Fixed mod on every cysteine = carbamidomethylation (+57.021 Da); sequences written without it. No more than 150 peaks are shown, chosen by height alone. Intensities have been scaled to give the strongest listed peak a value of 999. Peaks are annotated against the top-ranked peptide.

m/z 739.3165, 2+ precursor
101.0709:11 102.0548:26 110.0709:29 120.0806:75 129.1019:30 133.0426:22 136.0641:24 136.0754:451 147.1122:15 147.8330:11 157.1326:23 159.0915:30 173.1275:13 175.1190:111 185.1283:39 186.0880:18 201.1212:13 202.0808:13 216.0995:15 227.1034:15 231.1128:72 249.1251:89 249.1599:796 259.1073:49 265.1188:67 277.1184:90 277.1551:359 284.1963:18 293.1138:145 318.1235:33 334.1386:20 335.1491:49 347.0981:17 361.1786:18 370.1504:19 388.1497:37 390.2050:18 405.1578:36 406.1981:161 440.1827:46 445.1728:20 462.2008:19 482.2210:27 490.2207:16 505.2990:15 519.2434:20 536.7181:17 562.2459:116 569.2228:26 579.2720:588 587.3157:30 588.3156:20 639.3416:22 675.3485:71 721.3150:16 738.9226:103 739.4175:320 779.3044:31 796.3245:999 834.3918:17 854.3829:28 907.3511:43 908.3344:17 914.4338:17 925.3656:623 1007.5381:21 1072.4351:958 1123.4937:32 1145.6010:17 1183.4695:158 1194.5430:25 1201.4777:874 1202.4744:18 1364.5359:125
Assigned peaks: 175.1190: y_1, 335.1491: y_2, 482.2210: y_3, 579.2720: y_4, 370.1504: y_5^2, 796.3245: y_6, 925.3656: y_7, 1072.4351: y_8, 536.7181: y_8^2, 1201.4777: y_9, 1364.5359: y_10, 277.1551: b_2, 406.1981: b_3, 318.1235: y_2-NH3, 562.2459: y_4-NH3, 779.3044: y_6-NH3, 907.3511: y_7-H2O, 908.3344: y_7-NH3, 1183.4695: y_9-H2O, 721.3150: b_6-H2O, 249.1599: a_2, 249.1251: EF-CO internal, 259.1073: EF-H2O internal, 265.1188: YE-CO internal, 277.1184: EF internal, 293.1138: YE internal, 334.1386: FEG internal, 405.1578: CPF internal, 440.1827: YEF internal, 569.2228: YEFE internal, 102.0548: imm E, 120.0806: imm F, 133.0426: imm C(cam), 136.0754: imm Y, 1202.4744: y_9 iso1
What it could be:
- LYEFEGCPFCR: 0.99
Mass error: +1.2 ppm; Intensity explained: 85%; Backbone bonds with an ion: 10 of 10; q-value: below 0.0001; Measured neutral mass: 1476.618 Da

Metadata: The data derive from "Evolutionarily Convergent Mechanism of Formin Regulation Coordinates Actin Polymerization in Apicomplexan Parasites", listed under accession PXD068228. The sample derives from Toxoplasma gondii ME49. Conditions of this sample: strain: ME49; extract: in-gel tryptic digest. Digestion of the proteins employed trypsin. Note that the instrument was Orbitrap Eclipse.